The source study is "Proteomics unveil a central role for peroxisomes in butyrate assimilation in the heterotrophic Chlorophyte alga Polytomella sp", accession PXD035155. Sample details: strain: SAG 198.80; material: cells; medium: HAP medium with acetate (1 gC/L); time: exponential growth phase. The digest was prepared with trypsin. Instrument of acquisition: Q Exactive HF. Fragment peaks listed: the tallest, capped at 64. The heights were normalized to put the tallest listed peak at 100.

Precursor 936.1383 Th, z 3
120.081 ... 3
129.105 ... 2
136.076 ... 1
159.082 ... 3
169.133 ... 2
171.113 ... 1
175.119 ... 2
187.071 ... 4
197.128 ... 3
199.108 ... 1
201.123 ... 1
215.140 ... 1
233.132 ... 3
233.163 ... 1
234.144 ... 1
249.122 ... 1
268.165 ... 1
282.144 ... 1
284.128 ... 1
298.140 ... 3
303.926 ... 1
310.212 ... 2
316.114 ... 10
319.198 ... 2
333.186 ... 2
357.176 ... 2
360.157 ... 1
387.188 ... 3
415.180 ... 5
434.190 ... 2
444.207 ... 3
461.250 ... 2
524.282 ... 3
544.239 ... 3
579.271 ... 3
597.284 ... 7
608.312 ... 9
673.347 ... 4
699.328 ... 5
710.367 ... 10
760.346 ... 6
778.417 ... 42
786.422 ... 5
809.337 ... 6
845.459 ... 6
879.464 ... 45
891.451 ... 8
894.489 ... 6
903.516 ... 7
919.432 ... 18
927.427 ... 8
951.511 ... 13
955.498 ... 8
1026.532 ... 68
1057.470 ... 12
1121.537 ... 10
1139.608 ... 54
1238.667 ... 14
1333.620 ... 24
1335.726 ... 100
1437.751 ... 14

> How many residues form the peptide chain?
It contains 26 residues.

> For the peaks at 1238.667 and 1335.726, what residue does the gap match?
A gap of 97.059 fits proline (P), residue mass 97.053.

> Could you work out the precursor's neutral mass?
The neutral mass is 2805.393 Da, from (m/z − 1.00728) × 3.

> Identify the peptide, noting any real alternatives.
#1 GEEVPEAPTTPDFTPVLFTGLFQSAR (0.99)

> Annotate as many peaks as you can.
120.081 [imm(F)] | 169.133 [int(VP-CO)] | 171.113 [int(GL)] | 175.119 [y1] | 187.071 [b2] | 197.128 [int(VP)] | 199.108 [int(PT)] | 249.122 [int(FT)] | 298.140 [int(PEA)] | 310.212 [int(PVL)] | 316.114 [b3] | 333.186 [y3] | 387.188 [a4] | 415.180 [b4] | 461.250 [y4] | 597.284 [int(PEAPTT)] | 608.312 [y5] | 778.417 [y7] | 879.464 [y8] | 1026.532 [y9] | 1139.608 [y10] | 1238.667 [y11] | 1335.726 [y12]

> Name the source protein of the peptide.
Uncharacterized protein (PPAR00522_LOCUS15023, A0A7S0YKC3, Polytomella parva), residues 117 to 142 (not unique: other genes encoding it, 1).

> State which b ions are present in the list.
b2, b3 and b4.